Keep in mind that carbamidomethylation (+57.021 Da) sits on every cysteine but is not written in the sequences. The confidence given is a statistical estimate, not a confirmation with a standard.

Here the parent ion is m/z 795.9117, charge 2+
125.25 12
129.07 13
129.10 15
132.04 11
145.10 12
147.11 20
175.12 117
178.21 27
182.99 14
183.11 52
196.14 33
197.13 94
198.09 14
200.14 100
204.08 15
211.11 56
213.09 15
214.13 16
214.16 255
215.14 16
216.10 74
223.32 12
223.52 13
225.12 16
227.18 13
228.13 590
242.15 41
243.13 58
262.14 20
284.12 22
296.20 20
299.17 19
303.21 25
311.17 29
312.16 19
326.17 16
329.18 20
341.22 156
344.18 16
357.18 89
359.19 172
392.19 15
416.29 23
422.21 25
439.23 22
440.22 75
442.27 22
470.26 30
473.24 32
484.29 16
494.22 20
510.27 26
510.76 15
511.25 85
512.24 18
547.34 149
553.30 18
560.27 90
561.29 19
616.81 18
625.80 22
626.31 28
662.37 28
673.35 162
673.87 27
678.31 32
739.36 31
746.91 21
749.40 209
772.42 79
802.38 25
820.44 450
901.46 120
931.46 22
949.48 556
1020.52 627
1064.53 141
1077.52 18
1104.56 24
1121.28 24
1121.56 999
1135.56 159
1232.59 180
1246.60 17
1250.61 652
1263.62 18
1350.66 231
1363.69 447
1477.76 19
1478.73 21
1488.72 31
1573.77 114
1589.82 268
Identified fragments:
- 175.12: y1 +R
- 303.21: y2 +K
- 547.34: y4 +MI
- 662.37: y5 +D
- 749.40: y6 +S
- 820.44: y7 +A
- 949.48: y8 +E
- 1020.52: y9 +A
- 510.76: y9++
- 1121.56: y10 +T
- 561.29: y10++
- 1250.61: y11 +E
- 625.80: y11++
- 1363.69: y12 +L
- 739.36: y13++ +N
- 228.13: b2 +IN
- 341.22: b3 +L
- 470.26: b4 +E
- 1232.59: y11-H2O
- 673.35: y12-H2O++
- 211.11: b2-NH3
- 553.30: b5-H2O
- 200.14: a2
- 215.14: LE-CO internal
- 225.12: LE-H2O internal
- 243.13: LE internal
- 344.18: LET internal
- 357.18: NLE internal
Possible peptides:
1) INLETAEASDMIKR: 0.99
Modifications: none
Error: +0.3 ppm
Matched intensity: 66%
Bond coverage: 12 of 13
Source protein: Succinate--CoA ligase [ADP-forming] subunit beta, mitochondrial (LOC113493526, A0A7E5VGA9)
Residues: 214-227
Protein's organism: Trichoplusia ni
Precursor neutral mass: 1589.809 Da
Residues whose order the peaks leave open: M11-I12

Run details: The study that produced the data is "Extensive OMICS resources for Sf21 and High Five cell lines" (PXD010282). Species in the dataset: Spodoptera frugiperda and Trichoplusia ni. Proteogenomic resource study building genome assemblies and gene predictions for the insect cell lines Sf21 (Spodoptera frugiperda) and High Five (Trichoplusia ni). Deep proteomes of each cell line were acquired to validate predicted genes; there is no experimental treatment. The protein sample was treated with trypsin for digestion. The peak lists were processed by MaxQuant, which moves fragments of known charge to their 1+ m/z.